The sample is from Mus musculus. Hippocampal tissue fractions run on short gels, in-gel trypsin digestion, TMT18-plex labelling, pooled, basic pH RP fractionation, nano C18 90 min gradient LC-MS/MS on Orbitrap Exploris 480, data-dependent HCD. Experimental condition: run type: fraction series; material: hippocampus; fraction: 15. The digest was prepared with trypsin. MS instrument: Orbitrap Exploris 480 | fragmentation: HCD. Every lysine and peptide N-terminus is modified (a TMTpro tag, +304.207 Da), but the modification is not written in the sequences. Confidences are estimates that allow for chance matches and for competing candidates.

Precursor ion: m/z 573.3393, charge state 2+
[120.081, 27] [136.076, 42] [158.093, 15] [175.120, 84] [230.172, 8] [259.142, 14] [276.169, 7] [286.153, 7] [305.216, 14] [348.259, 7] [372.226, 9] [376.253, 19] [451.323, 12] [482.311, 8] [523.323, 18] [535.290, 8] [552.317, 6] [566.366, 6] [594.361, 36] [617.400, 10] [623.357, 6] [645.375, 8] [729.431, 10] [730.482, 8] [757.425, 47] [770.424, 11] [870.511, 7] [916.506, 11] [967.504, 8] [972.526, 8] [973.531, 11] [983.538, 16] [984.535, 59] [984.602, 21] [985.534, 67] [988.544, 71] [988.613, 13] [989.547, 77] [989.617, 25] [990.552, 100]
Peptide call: AFAYLTR
Confidence: very high, 99%
Other possibilities: none close
Modified residues: only the fixed ones; Theoretical neutral mass: 1144.6565 Da; Mass error: +6.6 ppm; Intensity explained: 42%; Cleavages seen: 6 of 6; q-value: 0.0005; From protein: EPM2A-interacting protein 1 (Epm2aip1, Q8VEH5); Precursor neutral mass: 1144.664 Da; Order not fixed by the main ion series: none
Matched peaks:
imm(F)	120.081
imm(Y)	136.076
y1-NH3	158.093
y1	175.120
y2-NH3	259.142
y2	276.169
cleaved tag	305.216
a1	348.259
y3-NH3	372.226
b1	376.253
b2	523.323
y4-NH3	535.290
y4	552.317
a3	566.366
b3	594.361
y5	623.357
a4	729.431
b4	757.425
y6	770.424
b5	870.511